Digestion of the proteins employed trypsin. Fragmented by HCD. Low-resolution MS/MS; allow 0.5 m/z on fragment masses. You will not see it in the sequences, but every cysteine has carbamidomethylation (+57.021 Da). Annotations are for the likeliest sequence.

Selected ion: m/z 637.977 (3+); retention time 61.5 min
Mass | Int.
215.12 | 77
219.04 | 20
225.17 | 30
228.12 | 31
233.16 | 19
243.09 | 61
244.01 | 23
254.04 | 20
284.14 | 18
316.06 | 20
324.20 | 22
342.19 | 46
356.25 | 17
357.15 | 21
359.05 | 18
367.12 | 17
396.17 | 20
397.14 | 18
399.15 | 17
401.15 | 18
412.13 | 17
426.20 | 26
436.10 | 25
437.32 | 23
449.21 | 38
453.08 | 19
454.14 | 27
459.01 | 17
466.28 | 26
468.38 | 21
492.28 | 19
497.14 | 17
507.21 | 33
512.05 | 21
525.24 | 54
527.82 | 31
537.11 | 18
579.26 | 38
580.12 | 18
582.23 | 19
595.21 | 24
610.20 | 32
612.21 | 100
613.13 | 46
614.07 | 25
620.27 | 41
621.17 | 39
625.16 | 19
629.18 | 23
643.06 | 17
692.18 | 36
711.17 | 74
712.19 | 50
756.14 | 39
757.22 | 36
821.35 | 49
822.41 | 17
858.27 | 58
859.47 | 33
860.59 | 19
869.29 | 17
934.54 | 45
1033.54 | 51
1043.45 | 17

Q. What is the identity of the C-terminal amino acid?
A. R (arginine).

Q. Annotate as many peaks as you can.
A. 612.21 = y4; 711.17 = y5; 858.27 = y6; 613.13 = y4+i; 756.14 = b7; 579.26 = y9(2+); 449.21 = y3; 692.18 = y11(2+); 859.47 = y6+i; 527.82 = b10(2+); 225.17 = y3(2+); 426.20 = b8-H2O(2+); 595.21 = y4-NH3; 512.05 = b5-H2O; 316.06 = a3; 625.16 = b6-H2O; 492.28 = b9(2+); 869.29 = b8 or b15(2+); 643.06 = b6; 356.25 = y5(2+); 1043.45 = y8

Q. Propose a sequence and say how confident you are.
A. MPDADLLINAFVYCNR
Estimated confidence: secure

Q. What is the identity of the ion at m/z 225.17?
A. m/z 225.17 is identified as y3(2+), representing the last 3 residues (CNR), charge 2+.

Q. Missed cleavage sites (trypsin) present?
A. Missed cleavages: none.